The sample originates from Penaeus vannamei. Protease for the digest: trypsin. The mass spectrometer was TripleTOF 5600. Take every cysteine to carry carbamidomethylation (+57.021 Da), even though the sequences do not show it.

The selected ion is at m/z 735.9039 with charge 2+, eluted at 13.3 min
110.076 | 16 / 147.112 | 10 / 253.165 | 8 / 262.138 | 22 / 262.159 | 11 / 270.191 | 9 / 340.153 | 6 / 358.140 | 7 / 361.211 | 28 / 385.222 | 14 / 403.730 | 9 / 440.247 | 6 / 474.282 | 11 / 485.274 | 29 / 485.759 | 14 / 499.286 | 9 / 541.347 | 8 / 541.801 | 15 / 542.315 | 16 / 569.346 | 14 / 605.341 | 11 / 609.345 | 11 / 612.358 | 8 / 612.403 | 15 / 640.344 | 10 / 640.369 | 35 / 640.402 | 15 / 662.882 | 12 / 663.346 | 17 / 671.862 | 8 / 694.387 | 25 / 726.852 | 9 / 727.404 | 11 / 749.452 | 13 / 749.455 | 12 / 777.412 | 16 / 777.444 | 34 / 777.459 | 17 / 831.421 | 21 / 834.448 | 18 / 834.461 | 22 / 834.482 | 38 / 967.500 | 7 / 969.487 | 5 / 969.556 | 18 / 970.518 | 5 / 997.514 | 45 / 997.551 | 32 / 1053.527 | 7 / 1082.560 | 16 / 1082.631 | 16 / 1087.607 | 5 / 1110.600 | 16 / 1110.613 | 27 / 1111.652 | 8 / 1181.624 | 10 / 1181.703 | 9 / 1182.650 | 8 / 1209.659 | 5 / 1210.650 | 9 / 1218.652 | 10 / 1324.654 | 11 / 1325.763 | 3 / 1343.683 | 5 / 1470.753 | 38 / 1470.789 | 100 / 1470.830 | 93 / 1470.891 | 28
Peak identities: 1470.789 [p+]; 997.514 [b9+]; 640.369 [b6+]; 777.444 [b7+]; 997.551 [y9-H2O+]; 361.211 [y3+]; 694.387 [y6+]; 262.138 [y2+]; 834.461 [b8+]; 831.421 [y7+]; 1110.600 [b10+]; 385.222 [b3+]; 569.346 [b5+]; 1324.654 [b12+]; 727.404 [p-NH3++]; 474.282 [y4+]; 605.341 [b11++]; 147.112 [y1+]; 270.191 [b2+]; 499.286 [y9-H2O++]; 253.165 [b2-NH3+]; 541.347 [a5+]; 1209.659 [b11+]
Assignment: IRDAIAHGYIVDK [0.99]
Molecular formula: C66H107N19O19
Precursor error: -4.0 ppm
Intensity explained: 43%
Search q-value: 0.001
Residues the ladder does not order: I1-R2, A4-I5